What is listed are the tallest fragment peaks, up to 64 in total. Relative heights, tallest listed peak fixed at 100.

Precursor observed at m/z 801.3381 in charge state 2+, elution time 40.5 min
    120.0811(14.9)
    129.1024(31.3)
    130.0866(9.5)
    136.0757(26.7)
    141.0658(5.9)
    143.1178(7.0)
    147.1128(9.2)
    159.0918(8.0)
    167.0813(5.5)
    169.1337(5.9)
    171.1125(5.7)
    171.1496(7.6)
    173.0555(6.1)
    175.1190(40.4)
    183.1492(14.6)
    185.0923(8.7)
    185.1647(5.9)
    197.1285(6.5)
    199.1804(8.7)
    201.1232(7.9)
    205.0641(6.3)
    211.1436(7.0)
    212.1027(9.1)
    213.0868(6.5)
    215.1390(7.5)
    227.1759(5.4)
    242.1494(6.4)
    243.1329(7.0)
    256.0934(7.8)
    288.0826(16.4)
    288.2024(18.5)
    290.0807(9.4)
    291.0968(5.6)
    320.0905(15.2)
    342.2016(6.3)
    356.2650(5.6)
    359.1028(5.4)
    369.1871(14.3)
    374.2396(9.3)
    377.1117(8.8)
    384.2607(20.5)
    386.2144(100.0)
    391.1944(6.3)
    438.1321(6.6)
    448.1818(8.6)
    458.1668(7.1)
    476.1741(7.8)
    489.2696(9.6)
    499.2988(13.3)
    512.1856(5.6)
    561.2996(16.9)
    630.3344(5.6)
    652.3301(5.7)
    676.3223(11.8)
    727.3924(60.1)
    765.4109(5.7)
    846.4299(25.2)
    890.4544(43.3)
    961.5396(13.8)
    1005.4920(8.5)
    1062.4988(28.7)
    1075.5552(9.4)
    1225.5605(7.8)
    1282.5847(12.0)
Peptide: DGM[Oxidation]GYGDYPMLPNR 0.99
Mods: oxidation on M3 | Chemical formula: C68H100N18O23S2 | Theoretical neutral mass: 1600.6650 Da | Mass error: -2.1 ppm | Share of listed intensity explained: 52% | Backbone bonds with an ion: 10 of 13 | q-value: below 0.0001 | Termini: one end was not made by the enzyme
Fragment assignments:
    120.0811(14.9) = ?
    129.1024(31.3) = ?
    130.0866(9.5) = ?
    136.0757(26.7) = Imm-Y
    141.0658(5.9) = ?
    143.1178(7.0) = ?
    147.1128(9.2) = ?
    159.0918(8.0) = ?
    167.0813(5.5) = ?
    169.1337(5.9) = ?
    171.1125(5.7) = ?
    171.1496(7.6) = ?
    173.0555(6.1) = b2
    175.1190(40.4) = y1
    183.1492(14.6) = internal LP-CO
    185.0923(8.7) = ?
    185.1647(5.9) = ?
    197.1285(6.5) = ?
    199.1804(8.7) = ?
    201.1232(7.9) = ?
    205.0641(6.3) = internal GM[Oxidation]
    211.1436(7.0) = internal LP
    212.1027(9.1) = internal PN
    213.0868(6.5) = ?
    215.1390(7.5) = ?
    227.1759(5.4) = ?
    242.1494(6.4) = ?
    243.1329(7.0) = ?
    256.0934(7.8) = b3-CH4SO
    288.0826(16.4) = ?
    288.2024(18.5) = ?
    290.0807(9.4) = ?
    291.0968(5.6) = ?
    320.0905(15.2) = b3
    342.2016(6.3) = ?
    356.2650(5.6) = ?
    359.1028(5.4) = b4-H2O
    369.1871(14.3) = y3-NH3
    374.2396(9.3) = ?
    377.1117(8.8) = b4
    384.2607(20.5) = ?
    386.2144(100.0) = y3
    391.1944(6.3) = ?
    438.1321(6.6) = ?
    448.1818(8.6) = ?
    458.1668(7.1) = ?
    476.1741(7.8) = b5-CH4SO
    489.2696(9.6) = ?
    499.2988(13.3) = y4
    512.1856(5.6) = ?
    561.2996(16.9) = ?
    630.3344(5.6) = y5
    652.3301(5.7) = ?
    676.3223(11.8) = ?
    727.3924(60.1) = y6
    765.4109(5.7) = ?
    846.4299(25.2) = ?
    890.4544(43.3) = y7
    961.5396(13.8) = ?
    1005.4920(8.5) = ?
    1062.4988(28.7) = y9
    1075.5552(9.4) = ?
    1225.5605(7.8) = y10
    1282.5847(12.0) = y11

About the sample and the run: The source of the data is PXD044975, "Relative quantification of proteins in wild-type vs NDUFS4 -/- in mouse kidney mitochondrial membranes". The sample material stems from Mus musculus. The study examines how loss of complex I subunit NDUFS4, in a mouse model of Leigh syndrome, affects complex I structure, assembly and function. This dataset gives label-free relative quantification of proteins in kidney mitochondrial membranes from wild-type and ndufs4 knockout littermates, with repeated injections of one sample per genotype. Sample conditions: material: kidney mitochondrial membranes; genotype: wild type; health: healthy; time: age 4-5 weeks. Protease: trypsin. Acquired on Q Exactive HF with HCD.